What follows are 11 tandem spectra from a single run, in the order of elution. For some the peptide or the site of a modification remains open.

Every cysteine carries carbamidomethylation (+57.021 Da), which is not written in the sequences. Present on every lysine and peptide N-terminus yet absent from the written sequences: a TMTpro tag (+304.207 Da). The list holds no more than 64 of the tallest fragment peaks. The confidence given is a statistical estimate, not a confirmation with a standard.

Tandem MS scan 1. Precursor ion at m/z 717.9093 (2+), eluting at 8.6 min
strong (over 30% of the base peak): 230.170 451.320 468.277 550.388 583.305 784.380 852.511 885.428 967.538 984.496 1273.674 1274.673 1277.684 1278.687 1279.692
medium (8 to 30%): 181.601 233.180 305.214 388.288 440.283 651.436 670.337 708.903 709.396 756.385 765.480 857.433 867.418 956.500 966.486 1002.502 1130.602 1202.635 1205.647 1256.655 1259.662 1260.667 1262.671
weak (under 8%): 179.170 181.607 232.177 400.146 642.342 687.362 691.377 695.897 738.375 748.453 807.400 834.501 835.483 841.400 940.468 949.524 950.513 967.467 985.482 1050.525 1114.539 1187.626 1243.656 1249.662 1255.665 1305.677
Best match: YDSNTVK
Estimated confidence: 99%
Elemental formula: C51[13C]14H105N11[15N]4O20
Calculated monoisotopic mass: 1433.8011 Da
Mass error: +2.0 ppm
Protein: Serine/threonine-protein kinase PAK 2 (Pak2, Q8CIN4)
Explained peaks: y1 at 451.320, b2 at 583.305, b5 at 885.428, b6 at 984.496, b4 at 784.380, y5 at 852.511, b1 at 468.277, y2 at 550.388, y6 at 967.538, whole tag at 305.214, y3 at 651.436, b6-H2O at 966.486, a1 at 440.283, b5-H2O at 867.418, b3 at 670.337, y4 at 765.480, a5 at 857.433, a6 at 956.500, p-H2O^2+ at 708.903, p-NH3^2+ at 709.396, a4 at 756.385, y4-NH3 at 748.453, a3 at 642.342, y6-H2O at 949.524, y5-H2O at 834.501, b6-NH3 at 967.467, y5-NH3 at 835.483, y6-NH3 at 950.513

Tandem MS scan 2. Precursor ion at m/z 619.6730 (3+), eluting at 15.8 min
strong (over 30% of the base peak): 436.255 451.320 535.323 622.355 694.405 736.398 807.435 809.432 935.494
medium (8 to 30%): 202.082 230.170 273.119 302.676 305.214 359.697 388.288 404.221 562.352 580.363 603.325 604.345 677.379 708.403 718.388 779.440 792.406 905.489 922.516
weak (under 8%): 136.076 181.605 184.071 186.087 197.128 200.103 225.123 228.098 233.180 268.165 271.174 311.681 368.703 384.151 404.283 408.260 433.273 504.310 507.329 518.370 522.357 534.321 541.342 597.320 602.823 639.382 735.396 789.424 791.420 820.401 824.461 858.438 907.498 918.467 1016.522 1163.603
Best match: MVSNAQLDNEK
Estimated confidence: 99%
Elemental formula: C66[13C]14H135N17[15N]4O26S
Calculated monoisotopic mass: 1855.9959 Da
Mass error: +0.7 ppm
Explained peaks: b4 at 736.398, b2 at 535.323, y1 at 451.320, b1 at 436.255, b5 at 807.435, y4 at 809.432, b3 at 622.355, b6 at 935.494, y3 at 694.405, b3-H2O at 604.345, y2 at 580.363, y4-NH3 at 792.406, whole tag at 305.214, y5 at 922.516, y2-H2O at 562.352, a5 at 779.440, b4-H2O at 718.388, a4 at 708.403, y5-NH3 at 905.489, y3-NH3 at 677.379, SNA internal at 273.119, SN internal at 202.082, a6 at 907.498, a1 at 408.260, a2 at 507.329, b6-NH3 at 918.467, y4-H2O at 791.420, AQ internal at 200.103, NA internal at 186.087, SN-H2O internal at 184.071, b5-H2O at 789.424, b8 at 1163.603

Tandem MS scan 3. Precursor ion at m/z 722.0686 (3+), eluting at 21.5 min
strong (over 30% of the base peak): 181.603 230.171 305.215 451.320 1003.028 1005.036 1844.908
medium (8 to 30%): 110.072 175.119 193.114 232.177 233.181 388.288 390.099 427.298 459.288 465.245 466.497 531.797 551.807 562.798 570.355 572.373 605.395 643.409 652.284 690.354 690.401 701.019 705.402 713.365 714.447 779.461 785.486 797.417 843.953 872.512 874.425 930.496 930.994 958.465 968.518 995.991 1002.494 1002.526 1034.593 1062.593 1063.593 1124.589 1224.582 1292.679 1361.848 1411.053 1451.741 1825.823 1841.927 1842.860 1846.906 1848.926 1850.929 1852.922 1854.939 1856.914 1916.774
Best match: PGLAAASPAPPEAQEK + a sodium ion in place of a proton (+21.982 Da) (site open)
Estimated confidence: 90%
Protein: Cytochrome c oxidase copper chaperone (Cox17, P56394)
Explained peaks: y1 at 451.320, whole tag at 305.215, b3 at 572.373, y9 at 1292.679, y7 at 1124.589, y4 at 779.461, b4 at 643.409, b5 at 714.447, b2 at 459.288, y7^2+ at 562.798, b6 at 785.486, y10^2+ at 690.354, b7 at 872.512

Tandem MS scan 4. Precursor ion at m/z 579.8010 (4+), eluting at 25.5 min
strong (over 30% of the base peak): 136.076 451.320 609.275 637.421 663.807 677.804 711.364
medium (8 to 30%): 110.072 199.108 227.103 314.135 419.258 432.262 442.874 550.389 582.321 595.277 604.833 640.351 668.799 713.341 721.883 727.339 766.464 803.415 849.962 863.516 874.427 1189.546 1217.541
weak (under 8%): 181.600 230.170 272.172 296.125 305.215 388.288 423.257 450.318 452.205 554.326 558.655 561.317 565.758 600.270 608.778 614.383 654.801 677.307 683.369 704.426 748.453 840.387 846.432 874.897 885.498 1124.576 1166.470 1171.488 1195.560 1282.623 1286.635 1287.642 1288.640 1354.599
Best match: none found

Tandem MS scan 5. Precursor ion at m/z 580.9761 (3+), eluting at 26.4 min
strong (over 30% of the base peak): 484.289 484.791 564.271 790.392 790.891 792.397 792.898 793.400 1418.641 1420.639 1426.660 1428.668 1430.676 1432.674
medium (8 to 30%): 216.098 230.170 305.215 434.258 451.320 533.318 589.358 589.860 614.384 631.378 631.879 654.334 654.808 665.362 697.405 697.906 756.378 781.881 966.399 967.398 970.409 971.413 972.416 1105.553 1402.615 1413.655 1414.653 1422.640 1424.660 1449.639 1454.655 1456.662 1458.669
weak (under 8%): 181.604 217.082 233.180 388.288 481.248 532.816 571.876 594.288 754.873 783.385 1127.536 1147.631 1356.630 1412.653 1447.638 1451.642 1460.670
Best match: ECPSVLDYK with a sodium ion in place of a proton (+21.982 Da); the site is not settled
Estimated confidence: 25%
Explained peaks: y2 at 614.384, y8^2+ at 654.334, b1 at 434.258, y1 at 451.320, whole tag at 305.215, b2 at 594.288, b7 at 1127.536, y7 at 1147.631

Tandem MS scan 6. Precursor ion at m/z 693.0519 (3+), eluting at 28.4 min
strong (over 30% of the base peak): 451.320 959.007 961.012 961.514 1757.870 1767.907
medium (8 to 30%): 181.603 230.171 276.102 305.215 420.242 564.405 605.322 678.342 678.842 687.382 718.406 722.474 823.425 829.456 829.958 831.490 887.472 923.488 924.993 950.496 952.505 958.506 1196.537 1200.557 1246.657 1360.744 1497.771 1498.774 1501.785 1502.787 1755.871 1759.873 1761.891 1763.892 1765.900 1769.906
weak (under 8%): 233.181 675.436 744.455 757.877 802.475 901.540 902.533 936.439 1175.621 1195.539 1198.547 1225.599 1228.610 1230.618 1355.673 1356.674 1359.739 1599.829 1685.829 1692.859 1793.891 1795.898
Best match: DGQLIATGSADASIK plus a sodium ion in place of a proton (+21.982 Da), site not determined
Estimated confidence: 90%
Protein: Cleavage stimulation factor subunit 1 (Cstf1, Q99LC2)
Explained peaks: y1 at 451.320, y14^2+ isotope at 829.958, b1 at 420.242, b3 at 605.322, y4 at 722.474, b4 at 718.406, y14^2+ at 829.456, y10 at 1246.657, whole tag at 305.215, p-NH3^3+ at 687.382, y2 at 564.405, b5 at 831.490, y9 at 1175.621, y11 at 1359.739, b11 isotope at 1356.674, b6 at 902.533, b11 at 1355.673

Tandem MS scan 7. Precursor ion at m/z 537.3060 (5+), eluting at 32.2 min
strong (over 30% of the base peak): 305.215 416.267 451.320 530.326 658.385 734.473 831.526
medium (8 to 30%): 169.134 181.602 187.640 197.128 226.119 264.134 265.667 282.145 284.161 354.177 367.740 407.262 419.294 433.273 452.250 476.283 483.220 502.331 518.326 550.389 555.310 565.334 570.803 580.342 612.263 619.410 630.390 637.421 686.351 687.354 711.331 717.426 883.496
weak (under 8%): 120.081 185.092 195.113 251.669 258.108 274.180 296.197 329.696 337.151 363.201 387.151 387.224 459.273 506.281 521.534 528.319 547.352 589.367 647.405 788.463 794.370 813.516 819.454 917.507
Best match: PQQPQQEEVTSPVVPPSVK
Estimated confidence: 90%
Elemental formula: C107[13C]14H198N26[15N]4O37
Calculated monoisotopic mass: 2681.4885 Da
Mass error: +1.9 ppm
Protein: Nuclear receptor-binding protein (Nrbp1, Q99J45)
Explained peaks: y1 at 451.320, b3 at 658.385, y5^2+ at 416.267, b2 at 530.326, y5 at 831.526, whole tag at 305.215, y4 at 734.473, y3 at 637.421, y2 at 550.389, PQQEE internal at 612.263, PV internal at 197.128, y4^2+ at 367.740, QQP internal at 354.177, PPS internal at 282.145, y5-H2O^2+ at 407.262, b5 at 883.496, PV-CO internal at 169.134, PQQE internal at 483.220, QP internal at 226.119, PPS-H2O internal at 264.134, PQQEEV internal at 711.331, SPV internal at 284.161, a3 at 630.390, y3-H2O at 619.410, a2 at 502.331, PVV internal at 296.197, y5-H2O at 813.516, QEE internal at 387.151, QE internal at 258.108, PP internal at 195.113, SP internal at 185.092

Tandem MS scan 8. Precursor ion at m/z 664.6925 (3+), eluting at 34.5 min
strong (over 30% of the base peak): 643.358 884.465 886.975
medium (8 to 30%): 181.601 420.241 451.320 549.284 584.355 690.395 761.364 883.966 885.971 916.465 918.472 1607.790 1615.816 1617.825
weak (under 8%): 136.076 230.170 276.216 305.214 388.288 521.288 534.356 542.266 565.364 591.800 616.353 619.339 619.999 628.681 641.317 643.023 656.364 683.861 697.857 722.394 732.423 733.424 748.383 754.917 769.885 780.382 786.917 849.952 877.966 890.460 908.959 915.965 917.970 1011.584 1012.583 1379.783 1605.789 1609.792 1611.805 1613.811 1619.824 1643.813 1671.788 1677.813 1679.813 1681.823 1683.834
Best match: no peptide assigned

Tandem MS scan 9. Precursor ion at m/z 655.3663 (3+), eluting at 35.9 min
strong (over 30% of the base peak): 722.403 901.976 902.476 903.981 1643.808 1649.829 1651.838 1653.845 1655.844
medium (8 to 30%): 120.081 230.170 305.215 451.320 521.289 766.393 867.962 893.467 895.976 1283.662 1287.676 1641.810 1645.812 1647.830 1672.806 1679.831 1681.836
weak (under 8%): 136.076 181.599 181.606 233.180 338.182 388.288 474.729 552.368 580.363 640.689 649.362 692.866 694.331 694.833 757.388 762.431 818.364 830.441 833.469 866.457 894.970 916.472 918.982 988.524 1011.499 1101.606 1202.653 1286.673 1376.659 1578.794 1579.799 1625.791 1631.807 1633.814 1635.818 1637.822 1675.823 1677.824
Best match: TDLQTLGLSEEK plus a sodium ion in place of a proton (+21.982 Da), site not determined
Estimated confidence: 40%
Explained peaks: y10^2+ at 722.403, b2 at 521.289, y1 at 451.320, whole tag at 305.215, y6 at 988.524, y8 at 1202.653, y2 at 580.363, b4 at 762.431, y7 at 1101.606, p-H2O^3+ at 649.362

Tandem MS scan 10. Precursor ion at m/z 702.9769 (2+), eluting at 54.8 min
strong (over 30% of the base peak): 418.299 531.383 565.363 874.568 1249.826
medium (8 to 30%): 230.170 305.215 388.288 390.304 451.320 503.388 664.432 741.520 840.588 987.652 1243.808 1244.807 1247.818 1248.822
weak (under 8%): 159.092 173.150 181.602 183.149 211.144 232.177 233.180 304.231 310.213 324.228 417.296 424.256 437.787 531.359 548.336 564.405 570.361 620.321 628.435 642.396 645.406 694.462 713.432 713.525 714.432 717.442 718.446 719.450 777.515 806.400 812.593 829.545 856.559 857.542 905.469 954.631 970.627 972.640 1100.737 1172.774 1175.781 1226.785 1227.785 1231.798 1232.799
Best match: LIPLVNK
Estimated confidence: 50%
Other candidates: LLPLVNK (50%)
These differ only by I and L, which have the same mass.
Explained peaks under the best match: y5 at 874.568, b1 at 418.299, b2 at 531.383, y2 at 565.363, y6 at 987.652, a1 at 390.304, y3 at 664.432, whole tag at 305.215, y1 at 451.320, b4 at 741.520, b5 at 840.588, a2 at 503.388, a4 at 713.525, b6 at 954.631, y4 at 777.515, IP internal at 211.144, y5-NH3 at 857.542, a5 at 812.593, IP-CO internal at 183.149, PLVN internal at 424.256, b3 at 628.435, p-NH3^2+ at 694.462, y5^2+ at 437.787, IPL internal at 324.228, y2-NH3 at 548.336, y6-NH3 at 970.627, PLV internal at 310.213

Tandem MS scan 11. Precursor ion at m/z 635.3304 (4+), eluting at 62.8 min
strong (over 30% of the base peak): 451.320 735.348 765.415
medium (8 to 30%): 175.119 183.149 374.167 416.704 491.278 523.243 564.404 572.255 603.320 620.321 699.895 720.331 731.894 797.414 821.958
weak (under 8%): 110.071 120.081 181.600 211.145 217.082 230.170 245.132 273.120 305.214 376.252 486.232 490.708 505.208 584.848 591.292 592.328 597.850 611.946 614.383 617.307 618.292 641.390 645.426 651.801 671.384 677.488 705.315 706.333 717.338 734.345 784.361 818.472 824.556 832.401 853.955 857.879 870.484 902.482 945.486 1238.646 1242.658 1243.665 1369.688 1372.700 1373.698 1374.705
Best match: no reliable match

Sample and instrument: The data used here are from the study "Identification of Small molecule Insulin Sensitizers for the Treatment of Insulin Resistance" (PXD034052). Material from Mus musculus was analysed. Recorded for this sample: multiplex: pooled TMTpro-16plex channels of mixed experimental conditions. The protease here was trypsin. Spectra were acquired by HCD fragmentation; the instrument was Orbitrap Eclipse.